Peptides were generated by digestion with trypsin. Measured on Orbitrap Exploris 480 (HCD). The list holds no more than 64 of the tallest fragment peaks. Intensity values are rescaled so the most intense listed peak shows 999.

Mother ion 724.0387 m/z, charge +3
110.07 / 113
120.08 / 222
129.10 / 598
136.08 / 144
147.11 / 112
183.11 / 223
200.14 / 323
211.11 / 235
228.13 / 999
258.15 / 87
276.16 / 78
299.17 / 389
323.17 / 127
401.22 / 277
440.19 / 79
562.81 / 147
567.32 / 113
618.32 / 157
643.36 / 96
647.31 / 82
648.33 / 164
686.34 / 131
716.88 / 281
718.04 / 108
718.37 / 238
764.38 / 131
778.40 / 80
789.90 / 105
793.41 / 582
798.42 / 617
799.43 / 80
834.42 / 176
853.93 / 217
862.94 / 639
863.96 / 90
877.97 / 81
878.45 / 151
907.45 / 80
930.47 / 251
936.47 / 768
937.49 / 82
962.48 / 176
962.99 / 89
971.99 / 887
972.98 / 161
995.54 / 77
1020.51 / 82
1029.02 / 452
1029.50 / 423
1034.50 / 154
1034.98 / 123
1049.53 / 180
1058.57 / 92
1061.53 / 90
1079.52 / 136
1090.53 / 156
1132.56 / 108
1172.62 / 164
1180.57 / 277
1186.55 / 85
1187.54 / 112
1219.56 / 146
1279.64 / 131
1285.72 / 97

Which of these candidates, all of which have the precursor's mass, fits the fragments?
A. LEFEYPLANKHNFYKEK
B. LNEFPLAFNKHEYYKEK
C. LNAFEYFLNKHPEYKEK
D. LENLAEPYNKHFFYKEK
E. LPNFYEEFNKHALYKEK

Candidate C. The b and y ion matches total 4 for A, 6 for B, 16 for C, 5 for D and 4 for E.

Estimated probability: 0.99
Explained peaks:
ion	m/z
imm H	110.07
imm F	120.08
y1-H2O	129.10
imm Y	136.08
y1	147.11
a2	200.14
b2-NH3	211.11
b2	228.13
y2-H2O	258.15
y2	276.16
b3	299.17
internal FEY	440.19
y4	567.32
y10 2+	643.36
y15 3+	648.33
y16 3+	686.34
y11 2+	716.88
precursor-H2O 3+	718.04
precursor-NH3 3+	718.37
y12-NH3 2+	789.90
y6	793.41
y12 2+	798.42
y13-H2O 2+	853.93
y13 2+	862.94
y7	930.47
y14 2+	936.47
y15-H2O 2+	962.99
y15 2+	971.99
y16-NH3 2+	1020.51
y16 2+	1029.02
y8	1058.57
y9	1172.62